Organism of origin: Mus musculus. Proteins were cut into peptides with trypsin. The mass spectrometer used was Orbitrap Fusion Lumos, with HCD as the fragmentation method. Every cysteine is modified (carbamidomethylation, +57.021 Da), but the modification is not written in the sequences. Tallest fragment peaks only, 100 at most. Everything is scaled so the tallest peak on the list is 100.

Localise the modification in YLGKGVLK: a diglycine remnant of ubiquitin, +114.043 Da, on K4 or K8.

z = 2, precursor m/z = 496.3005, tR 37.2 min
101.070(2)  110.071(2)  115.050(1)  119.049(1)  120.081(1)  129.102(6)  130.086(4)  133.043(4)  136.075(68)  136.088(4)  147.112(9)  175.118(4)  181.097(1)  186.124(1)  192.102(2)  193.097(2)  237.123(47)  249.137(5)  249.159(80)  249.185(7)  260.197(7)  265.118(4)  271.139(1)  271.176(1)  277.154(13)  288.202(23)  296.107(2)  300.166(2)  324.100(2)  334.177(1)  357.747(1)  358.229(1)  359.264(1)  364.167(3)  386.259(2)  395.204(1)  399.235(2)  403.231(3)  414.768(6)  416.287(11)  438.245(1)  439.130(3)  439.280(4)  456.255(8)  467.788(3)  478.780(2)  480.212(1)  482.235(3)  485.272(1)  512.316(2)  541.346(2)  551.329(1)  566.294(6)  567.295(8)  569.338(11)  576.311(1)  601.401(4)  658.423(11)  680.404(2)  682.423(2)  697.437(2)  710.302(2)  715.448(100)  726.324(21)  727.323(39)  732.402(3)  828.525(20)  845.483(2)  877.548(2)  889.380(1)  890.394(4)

Modification at K4 explains y1 at 147.112, y2 at 260.197 and y4 at 416.287; modification at K8 does not. The peptide is YLGK[GG]GVLK; the site is K4.

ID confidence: 99%
Fragment assignments: 129.102 = y1-H2O | 130.086 = y1-NH3 | 136.075 = Imm-Y | 147.112 = y1 | 249.159 = a2 | 260.197 = y2 | 277.154 = b2 | 300.166 = internal-GK[GG] | 334.177 = b3 | 358.229 = y6++ | 359.264 = y3 | 399.235 = internal-K[GG]GV | 414.768 = y7++ | 416.287 = y4 | 456.255 = internal-GK[GG]GV | 512.316 = internal-K[GG]GVL | 576.311 = b4 | 658.423 = y5 | 715.448 = y6 | 732.402 = b6 | 828.525 = y7 | 845.483 = b7
Likely co-fragmented peptide: TYCYDLR, charge 2, m/z 495.72; its peaks: 175.118 = y1 | 265.118 = b2 | 288.202 = y2 | 403.231 = y3 | 566.294 = y4 | 726.324 = y5 | 889.380 = y6